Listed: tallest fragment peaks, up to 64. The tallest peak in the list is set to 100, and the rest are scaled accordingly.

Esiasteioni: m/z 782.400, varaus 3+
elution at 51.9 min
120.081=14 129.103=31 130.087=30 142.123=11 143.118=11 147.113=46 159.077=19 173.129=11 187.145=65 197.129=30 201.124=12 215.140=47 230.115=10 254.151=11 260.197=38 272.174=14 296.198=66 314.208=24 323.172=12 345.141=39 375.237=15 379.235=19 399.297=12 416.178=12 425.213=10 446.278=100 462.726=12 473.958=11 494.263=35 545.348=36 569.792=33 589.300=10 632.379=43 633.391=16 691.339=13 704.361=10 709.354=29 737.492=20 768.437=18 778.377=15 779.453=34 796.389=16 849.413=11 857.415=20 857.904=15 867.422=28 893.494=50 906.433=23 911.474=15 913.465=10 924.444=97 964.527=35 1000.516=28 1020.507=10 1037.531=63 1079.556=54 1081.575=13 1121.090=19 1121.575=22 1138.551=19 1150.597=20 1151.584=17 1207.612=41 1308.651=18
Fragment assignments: [(120.081, "imm F"), (129.103, "y1-H2O"), (130.087, "y1-NH3"), (147.113, "y1"), (159.077, "internal SA"), (187.145, "internal IT-CO"), (197.129, "internal IT-H2O"), (215.140, "internal IT"), (230.115, "internal TGA"), (260.197, "y2"), (345.141, "internal TGAD"), (379.235, "b4"), (446.278, "y3"), (494.263, "b5"), (545.348, "y4"), (632.379, "y5"), (691.339, "b7-H2O"), (709.354, "b7"), (778.377, "b8-H2O"), (779.453, "y6"), (796.389, "b8"), (849.413, "b9-H2O"), (867.422, "b9"), (893.494, "y7"), (906.433, "b10-H2O"), (924.444, "b10"), (964.527, "y8"), (1020.507, "b11-NH3"), (1037.531, "b11"), (1079.556, "y9"), (1150.597, "y10"), (1207.612, "y11"), (1308.651, "y12")]
Likeliest peptide: PPALDSQSAGITGADANFSVWIK - almost certain
Mods: none; Chemical formula: C105H161N27O34; Matched intensity: 69%; Protein match: Protein SGT1 homolog (SUGT1, Q9Y2Z0); Species: Homo sapiens

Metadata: Organism of origin: Homo sapiens. The method of fragmentation was HCD.